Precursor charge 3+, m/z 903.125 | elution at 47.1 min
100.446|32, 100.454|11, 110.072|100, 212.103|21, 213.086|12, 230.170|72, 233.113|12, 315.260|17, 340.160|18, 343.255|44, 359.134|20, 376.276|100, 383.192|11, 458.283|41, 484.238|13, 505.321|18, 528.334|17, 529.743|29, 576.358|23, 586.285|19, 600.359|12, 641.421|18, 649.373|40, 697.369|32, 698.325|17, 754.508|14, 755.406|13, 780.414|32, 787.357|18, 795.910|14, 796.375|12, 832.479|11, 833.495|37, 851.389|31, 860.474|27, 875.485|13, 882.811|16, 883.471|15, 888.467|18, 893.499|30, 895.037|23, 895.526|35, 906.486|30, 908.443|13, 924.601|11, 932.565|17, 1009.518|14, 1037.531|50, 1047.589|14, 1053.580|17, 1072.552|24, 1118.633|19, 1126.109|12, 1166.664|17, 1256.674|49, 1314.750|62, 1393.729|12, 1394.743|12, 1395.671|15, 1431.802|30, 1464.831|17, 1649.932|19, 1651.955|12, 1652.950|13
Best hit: (tmt)-LESDSHC(cam)LWTDQILMGSEK(tmt)
Match confidence: near certain, 99%
Also possible: none
Modifications: a TMT 6/10/11-plex tag on the N-terminus, carbamidomethylation on C7 and a TMT 6/10/11-plex tag on K19 | Matched intensity: 36% | Backbone bonds with an ion: 10 of 18 | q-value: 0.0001 | Neutral mass: 2706.353 Da | Residues the ladder does not order: E2-C7, W9-D11, G16-S17
Fragment annotation:
110.072 immonium H
230.170 intact tag
315.260 a1
343.255 b1
376.276 y1
505.321 y2
529.743 b7++
586.285 b8++
649.373 y4
780.414 y5
787.357 b11++
851.389 b12++
875.485 y6-H2O
893.499 y6

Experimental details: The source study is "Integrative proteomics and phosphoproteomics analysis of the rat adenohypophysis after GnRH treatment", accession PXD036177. The sample comes from Rattus norvegicus. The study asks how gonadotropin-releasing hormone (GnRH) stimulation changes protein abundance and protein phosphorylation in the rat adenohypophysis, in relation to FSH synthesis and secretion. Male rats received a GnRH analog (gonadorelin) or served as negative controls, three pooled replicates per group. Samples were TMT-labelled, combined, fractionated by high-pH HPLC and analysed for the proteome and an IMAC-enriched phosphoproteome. Sample conditions: material: adenohypophysis; multiplexed conditions: negative control and GnRH (gonadorelin) treated. The peptides result from digestion with trypsin. MS/MS on Q Exactive HF, fragmentation by HCD.